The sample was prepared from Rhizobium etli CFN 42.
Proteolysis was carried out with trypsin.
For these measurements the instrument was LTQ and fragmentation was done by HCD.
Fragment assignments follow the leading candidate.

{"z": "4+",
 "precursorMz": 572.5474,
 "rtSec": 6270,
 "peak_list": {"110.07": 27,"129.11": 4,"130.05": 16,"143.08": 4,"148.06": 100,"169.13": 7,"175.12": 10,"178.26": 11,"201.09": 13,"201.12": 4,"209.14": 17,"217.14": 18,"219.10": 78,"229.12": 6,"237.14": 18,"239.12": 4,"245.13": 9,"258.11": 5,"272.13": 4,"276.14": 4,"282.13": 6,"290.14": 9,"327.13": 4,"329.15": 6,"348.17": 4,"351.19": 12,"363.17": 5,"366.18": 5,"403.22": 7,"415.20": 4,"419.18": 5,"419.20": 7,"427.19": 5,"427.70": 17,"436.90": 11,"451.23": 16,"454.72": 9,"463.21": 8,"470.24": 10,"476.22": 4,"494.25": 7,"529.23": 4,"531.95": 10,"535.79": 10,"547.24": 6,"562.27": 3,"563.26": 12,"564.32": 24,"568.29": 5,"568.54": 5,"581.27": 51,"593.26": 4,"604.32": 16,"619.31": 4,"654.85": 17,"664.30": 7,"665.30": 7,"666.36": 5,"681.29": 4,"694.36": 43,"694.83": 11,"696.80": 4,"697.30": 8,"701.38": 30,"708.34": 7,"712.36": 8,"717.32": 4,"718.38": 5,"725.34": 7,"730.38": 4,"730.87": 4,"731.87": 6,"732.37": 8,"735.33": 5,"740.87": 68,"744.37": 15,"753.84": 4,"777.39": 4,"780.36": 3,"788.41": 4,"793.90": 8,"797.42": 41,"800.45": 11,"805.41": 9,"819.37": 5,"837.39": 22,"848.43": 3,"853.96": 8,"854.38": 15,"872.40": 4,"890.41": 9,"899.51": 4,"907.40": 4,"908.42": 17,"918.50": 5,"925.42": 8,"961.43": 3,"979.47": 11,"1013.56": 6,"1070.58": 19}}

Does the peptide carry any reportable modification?
No reportable modification.

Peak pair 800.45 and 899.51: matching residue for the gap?
The peaks are 99.06 apart, matching valine (V) with residue mass 99.07.

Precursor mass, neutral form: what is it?
2286.160 Da, from (m/z − 1.00728) × 4.

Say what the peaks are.
110.07  imm. H
175.12  y1
201.12  internal VE-CO
209.14  a2
229.12  internal VE
237.14  b2
239.12  internal TH
282.13  b5-H2O++
348.17  b3-H2O
351.19  y5++
366.18  b3
403.22  y10+++
436.90  y11+++
451.23  y3
494.25  y13+++
531.95  y14+++
535.79  y9++
563.26  b5-H2O
564.32  y4
568.29  precursor-NH3++++
568.54  precursor-NH3++++ isotope
581.27  b5
604.32  y10++
654.85  y11++
666.36  a6
694.36  b6
694.83  b13++
701.38  y5
712.36  y12++
731.87  y13-H2O++
732.37  y13-NH3++
740.87  y13++
744.37  b14++
788.41  y14-H2O++
793.90  b15++
797.42  y14++
800.45  y6
853.96  y15++
899.51  y7
1013.56  y8
1070.58  y9

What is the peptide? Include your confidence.
HVESQILGDTHGNVVHLFER
Match probability: 99%

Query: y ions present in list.
y1, y3, y4, y5, y6, y7, y8, y9, y10, y11, y12, y13, y14 and y15.